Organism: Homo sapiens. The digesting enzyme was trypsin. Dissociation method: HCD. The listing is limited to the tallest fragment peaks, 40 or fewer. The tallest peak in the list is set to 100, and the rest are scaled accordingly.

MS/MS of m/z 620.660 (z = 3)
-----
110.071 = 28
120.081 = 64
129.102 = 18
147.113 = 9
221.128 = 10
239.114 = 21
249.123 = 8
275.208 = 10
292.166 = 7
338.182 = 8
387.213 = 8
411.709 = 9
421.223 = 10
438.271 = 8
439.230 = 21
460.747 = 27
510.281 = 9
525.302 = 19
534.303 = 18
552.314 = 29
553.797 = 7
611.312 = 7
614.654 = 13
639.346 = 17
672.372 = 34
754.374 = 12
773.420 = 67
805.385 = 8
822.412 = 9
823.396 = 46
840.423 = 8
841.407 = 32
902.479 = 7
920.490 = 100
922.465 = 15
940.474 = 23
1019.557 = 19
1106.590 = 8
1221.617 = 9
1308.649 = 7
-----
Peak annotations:
147.113 y1+ +K
275.208 y2+ +K
438.271 y3+ +Y
525.302 y4+ +S
672.372 y5+ +F
773.420 y6+ +T
387.213 y6++
920.490 y7+ +F
460.747 y7++
1019.557 y8+ +V
510.281 y8++
1106.590 y9+ +S
553.797 y9++
1221.617 y10+ +N[+0.9840]
611.312 y10++
1308.649 y11+ +S
239.114 b2+ +HT
338.182 b3+ +V
439.230 b4+ +T
552.314 b5+ +L
639.346 b6+ +S
754.374 b7+ +N[+0.9840]
841.407 b8+ +S
940.474 b9+ +V
129.102 y1-H2O+
902.479 y7-H2O+
421.223 b4-H2O+
534.303 b5-H2O+
823.396 b8-H2O+
922.465 b9-H2O+
614.654 precursor-H2O+++
221.128 FT-CO internal
249.123 FT internal
292.166 YK internal
110.071 Imm-H
120.081 Imm-F
Candidate peptides:
1. HTVTLSN[+0.9840]SVFTFSYKK | firm
PTMs: deamidation on N7 | Bond coverage: 14 of 15 | Protein's organism: Homo sapiens | Precursor neutral mass: 1858.958 Da | Residues whose order the peaks leave open: H1-T2